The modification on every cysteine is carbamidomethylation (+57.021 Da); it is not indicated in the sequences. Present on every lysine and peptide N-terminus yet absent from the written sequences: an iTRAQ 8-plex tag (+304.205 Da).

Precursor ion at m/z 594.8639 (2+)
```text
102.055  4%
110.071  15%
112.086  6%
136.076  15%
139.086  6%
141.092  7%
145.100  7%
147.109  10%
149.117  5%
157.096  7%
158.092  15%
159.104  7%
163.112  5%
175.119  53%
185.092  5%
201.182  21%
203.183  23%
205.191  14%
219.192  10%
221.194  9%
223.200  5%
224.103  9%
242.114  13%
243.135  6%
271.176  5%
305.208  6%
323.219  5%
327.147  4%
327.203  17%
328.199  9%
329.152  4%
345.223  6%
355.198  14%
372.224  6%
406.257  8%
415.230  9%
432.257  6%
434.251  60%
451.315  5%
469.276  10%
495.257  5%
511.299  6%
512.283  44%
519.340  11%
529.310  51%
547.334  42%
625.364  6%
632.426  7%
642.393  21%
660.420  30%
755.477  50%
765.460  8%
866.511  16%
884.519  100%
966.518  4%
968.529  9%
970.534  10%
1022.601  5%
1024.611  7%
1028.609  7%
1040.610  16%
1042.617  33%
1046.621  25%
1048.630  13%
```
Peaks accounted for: 175.119 = y1 +R, 345.223 = y3 +GL, 432.257 = y4 +S, 529.310 = y5 +P, 642.393 = y6 +L, 755.477 = y7 +L, 434.251 = b1 +E, 547.334 = b2 +L, 660.420 = b3 +L, 158.092 = y1-17, 271.176 = y2-17, 328.199 = y3-17, 415.230 = y4-17, 511.299 = y5-18, 512.283 = y5-17, 625.364 = y6-17, 406.257 = a1, 519.340 = a2, 632.426 = a3, 157.096 = PS-28 internal, 185.092 = PS internal, 224.103 = PSG-18 internal, 242.114 = PSG internal, 355.198 = LPSG internal, 102.055 = immonium E, 112.086 = immonium R-17
Call: ELLPSGLR
Confidence: highly likely, 95%
Competing matches: nothing close
PTMs: only the fixed ones; Monoisotopic mass: 1187.7181 Da; Precursor mass error: -4.1 ppm; Share of listed intensity explained: 51%; Cleavages seen: 6 of 7; Order not fixed by the main ion series: G6-L7

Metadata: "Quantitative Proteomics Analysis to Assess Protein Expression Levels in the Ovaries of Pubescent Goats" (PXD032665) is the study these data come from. The sample material stems from Capra hircus. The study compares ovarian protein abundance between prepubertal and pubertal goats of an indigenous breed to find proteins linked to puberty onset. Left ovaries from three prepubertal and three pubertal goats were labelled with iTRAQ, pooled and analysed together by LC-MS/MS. Proteolytic enzyme: trypsin. Instrument = Q Exactive HF.